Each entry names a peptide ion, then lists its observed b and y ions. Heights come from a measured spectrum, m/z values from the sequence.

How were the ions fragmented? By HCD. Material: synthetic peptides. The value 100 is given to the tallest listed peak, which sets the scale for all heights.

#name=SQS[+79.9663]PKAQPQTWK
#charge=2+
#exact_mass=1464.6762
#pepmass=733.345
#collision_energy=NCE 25
147.113: 16% (y1)
216.098: 23% (b2)
333.192: 46% (y2)
383.096: 39% (b3)
434.240: 26% (y3)
516.729: 7% (b9^2)
542.301: 74% (y9^2)
567.253: 20% (b10^2)
608.244: 5% (b5)
625.800: 59% (y10^2)
659.351: 85% (y5)
679.281: 25% (b6)
787.410: 16% (y6)
807.340: 65% (b7)
858.447: 28% (y7)
1032.451: 28% (b9)
1083.595: 100% (y9)
1133.499: 19% (b10)
END

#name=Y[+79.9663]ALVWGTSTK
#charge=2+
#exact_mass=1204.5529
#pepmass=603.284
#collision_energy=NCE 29
147.113: 14% (y1)
248.160: 2% (y2)
315.074: 40% (b2)
335.193: 5% (y3)
428.158: 43% (b3)
436.240: 3% (y4)
493.262: 31% (y5)
527.227: 10% (b4)
679.341: 100% (y6)
713.306: 3% (b5)
778.409: 48% (y7)
891.493: 21% (y8)
962.531: 3% (y9)
END

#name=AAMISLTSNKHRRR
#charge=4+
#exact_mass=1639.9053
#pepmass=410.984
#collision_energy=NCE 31
143.081: 12% (b2)
175.119: 19% (y1)
274.122: 2% (b3)
312.694: 1% (y4^2)
352.204: 3% (y8^3)
376.741: 1% (y5^2)
389.899: 4% (y9^3)
418.909: 11% (y10^3)
433.763: 2% (y6^2)
456.604: 7% (y11^3)
477.279: 10% (y7^2)
500.284: 3% (y12^3)
523.963: 1% (y13^3)
527.802: 38% (y8^2)
584.344: 19% (y9^2)
627.861: 100% (y10^2)
684.403: 21% (y11^2)
END

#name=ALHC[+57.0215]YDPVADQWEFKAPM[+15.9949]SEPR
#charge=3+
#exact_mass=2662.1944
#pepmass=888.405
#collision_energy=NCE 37
175.119: 19% (y1)
185.128: 4% (b2)
272.172: 100% (y2)
322.187: 72% (b3)
366.671: 8% (y6^2)
380.658: 3% (b6^2)
401.214: 7% (y3)
429.184: 10% (b7^2)
466.237: 4% (y8^2)
482.218: 20% (b4)
488.246: 11% (y4)
514.237: 3% (b9^2)
645.281: 9% (b5)
697.332: 5% (y11^2)
732.334: 41% (y6)
760.308: 50% (b6)
803.372: 27% (y7)
854.393: 3% (y14^2)
857.361: 8% (b7)
931.467: 10% (y8)
952.454: 3% (y16^2)
956.429: 14% (b8)
1027.467: 7% (b9)
1078.535: 8% (y9)
1142.494: 5% (b10)
1207.578: 9% (y10)
1270.552: 8% (b11)
1393.657: 3% (y11)
END

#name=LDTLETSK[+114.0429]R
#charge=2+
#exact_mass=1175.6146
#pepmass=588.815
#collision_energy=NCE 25
175.119: 7% (y1)
229.118: 26% (b2)
330.166: 40% (b3)
367.693: 2% (y5^2)
417.257: 6% (y2)
424.235: 6% (y6^2)
443.250: 9% (b4)
474.759: 44% (y7^2)
504.289: 25% (y3)
532.273: 17% (y8^2)
572.293: 12% (b5)
605.337: 73% (y4)
673.340: 3% (b6)
734.379: 100% (y5)
847.463: 29% (y6)
948.511: 25% (y7)
1002.510: 2% (b8)
1063.538: 10% (y8)
END

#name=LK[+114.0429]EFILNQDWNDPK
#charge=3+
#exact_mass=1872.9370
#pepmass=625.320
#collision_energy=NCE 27
147.113: 5% (y1)
237.121: 1% (y4^2)
243.140: 1% (b3^2)
244.166: 76% (y2)
316.674: 2% (b4^2)
330.161: 1% (y5^2)
356.229: 7% (b2)
373.216: 2% (b5^2)
429.758: 3% (b6^2)
451.704: 4% (y7^2)
473.235: 13% (y4)
485.272: 7% (b3)
486.779: 3% (b7^2)
508.725: 6% (y8^2)
550.809: 5% (b8^2)
565.267: 4% (y9^2)
608.322: 1% (b9^2)
632.340: 33% (b4)
659.315: 32% (y5)
701.362: 1% (b10^2)
745.424: 100% (b5)
774.342: 51% (y6)
815.897: 1% (b12^2)
858.508: 36% (b6)
902.400: 26% (y7)
972.551: 7% (b7)
1016.443: 33% (y8)
1100.610: 1% (b8)
1129.527: 6% (y9)
1215.637: 2% (b9)
END

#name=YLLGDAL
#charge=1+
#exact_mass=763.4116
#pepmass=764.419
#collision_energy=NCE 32
132.102: 3% (y1)
203.139: 11% (y2)
277.155: 100% (b2)
318.166: 3% (y3)
375.187: 5% (y4)
390.239: 7% (b3)
488.271: 17% (y5)
562.287: 8% (b5)
601.356: 2% (y6)
633.324: 4% (b6)
END

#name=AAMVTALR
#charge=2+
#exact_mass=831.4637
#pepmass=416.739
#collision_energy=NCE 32
143.081: 19% (b2)
175.119: 33% (y1)
274.122: 13% (b3)
280.182: 1% (y5^2)
288.203: 5% (y2)
359.240: 16% (y3)
460.288: 100% (y4)
559.356: 78% (y5)
690.397: 50% (y6)
761.434: 7% (y7)
END

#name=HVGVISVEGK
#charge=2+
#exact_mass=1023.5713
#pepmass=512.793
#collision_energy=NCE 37
147.113: 18% (y1)
204.134: 72% (y2)
237.135: 100% (b2)
294.156: 12% (b3)
333.177: 38% (y3)
393.224: 28% (b4)
432.245: 18% (y4)
506.309: 17% (b5)
519.277: 35% (y5)
593.341: 20% (b6)
632.361: 18% (y6)
692.409: 7% (b7)
731.430: 3% (y7)
788.451: 63% (y8)
821.452: 6% (b8)
878.473: 2% (b9)
887.520: 19% (y9)
END

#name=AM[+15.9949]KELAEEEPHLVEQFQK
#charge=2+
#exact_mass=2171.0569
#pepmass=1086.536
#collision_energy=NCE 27
219.080: 17% (b2)
275.171: 11% (y2)
347.175: 11% (b3)
422.240: 17% (y3)
476.217: 33% (b4)
550.298: 17% (y4)
589.301: 31% (b5)
660.339: 22% (b6)
679.341: 53% (y5)
778.409: 28% (y6)
789.381: 14% (b7)
848.931: 6% (y14^2)
891.493: 19% (y7)
913.452: 8% (y15^2)
918.424: 17% (b8)
949.454: 11% (b16^2)
977.499: 36% (y16^2)
1013.483: 22% (b17^2)
1047.466: 42% (b9)
1125.605: 100% (y9)
1254.648: 28% (y10)
1383.690: 28% (y11)
1394.662: 11% (b12)
1493.730: 17% (b13)
1512.733: 28% (y12)
1583.770: 42% (y13)
1622.773: 6% (b14)
1696.854: 19% (y14)
1825.897: 11% (y15)
END

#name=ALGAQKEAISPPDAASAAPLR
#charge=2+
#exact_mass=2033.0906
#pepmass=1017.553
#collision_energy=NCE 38
175.119: 19% (y1)
185.128: 14% (b2)
242.150: 39% (b3)
313.187: 13% (b4)
385.256: 14% (y3)
441.246: 5% (b5)
456.293: 8% (y4)
614.362: 6% (y6)
698.383: 21% (b7)
756.436: 77% (y8)
769.420: 12% (b8)
871.463: 7% (y9)
968.516: 14% (y10)
1065.569: 100% (y11)
1152.601: 82% (y12)
1265.685: 33% (y13)
1336.722: 43% (y14)
1465.765: 36% (y15)
1593.859: 14% (y16)
END

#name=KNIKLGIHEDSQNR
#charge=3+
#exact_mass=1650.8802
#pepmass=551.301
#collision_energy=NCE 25
175.119: 5% (y1)
243.145: 7% (b2)
289.162: 2% (y2)
356.229: 10% (b3)
374.665: 2% (y6^2)
443.194: 45% (y7^2)
452.790: 49% (b8^2)
484.324: 4% (b4)
499.736: 3% (y8^2)
504.252: 20% (y4)
517.311: 29% (b9^2)
528.247: 14% (y9^2)
574.825: 26% (b10^2)
584.789: 21% (y10^2)
619.279: 23% (y5)
648.836: 32% (y11^2)
654.430: 2% (b6)
682.370: 3% (b12^2)
705.378: 37% (y12^2)
739.392: 3% (b13^2)
748.322: 32% (y6)
762.400: 100% (y13^2)
767.514: 9% (b7)
885.381: 6% (y7)
1055.486: 4% (y9)
1168.571: 2% (y10)
END

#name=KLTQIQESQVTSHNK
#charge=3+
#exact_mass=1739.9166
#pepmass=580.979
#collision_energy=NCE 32
147.113: 7% (y1)
242.186: 10% (b2)
243.127: 1% (y4^2)
261.156: 23% (y2)
292.692: 5% (b5^2)
293.651: 9% (y5^2)
343.234: 5% (b3)
356.721: 7% (b6^2)
398.215: 27% (y3)
407.214: 3% (y7^2)
421.243: 11% (b7^2)
450.730: 8% (y8^2)
464.759: 7% (b8^2)
471.293: 23% (b4)
485.247: 33% (y4)
515.252: 4% (y9^2)
528.788: 2% (b9^2)
578.322: 3% (b10^2)
579.281: 5% (y10^2)
584.377: 41% (b5)
586.294: 100% (y5)
628.846: 1% (b11^2)
635.823: 6% (y11^2)
685.363: 71% (y6)
699.852: 2% (y12^2)
712.435: 23% (b6)
750.376: 12% (y13^2)
797.913: 4% (b14^2)
806.918: 8% (y14^2)
813.421: 20% (y7)
841.478: 25% (b7)
900.453: 28% (y8)
928.510: 13% (b8)
1029.496: 19% (y9)
1056.568: 20% (b9)
1155.637: 2% (b10)
1157.555: 7% (y10)
1256.684: 1% (b11)
1270.639: 5% (y11)
END

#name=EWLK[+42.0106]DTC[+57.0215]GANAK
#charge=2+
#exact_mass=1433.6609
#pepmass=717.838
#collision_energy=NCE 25
147.113: 8% (y1)
218.150: 6% (y2)
316.129: 29% (b2)
332.193: 13% (y3)
429.213: 4% (b3)
460.251: 13% (y5)
503.735: 24% (y9^2)
560.277: 54% (y10^2)
620.282: 12% (y6)
653.316: 8% (y11^2)
721.330: 26% (y7)
836.357: 100% (y8)
1006.462: 58% (y9)
1119.546: 41% (y10)
END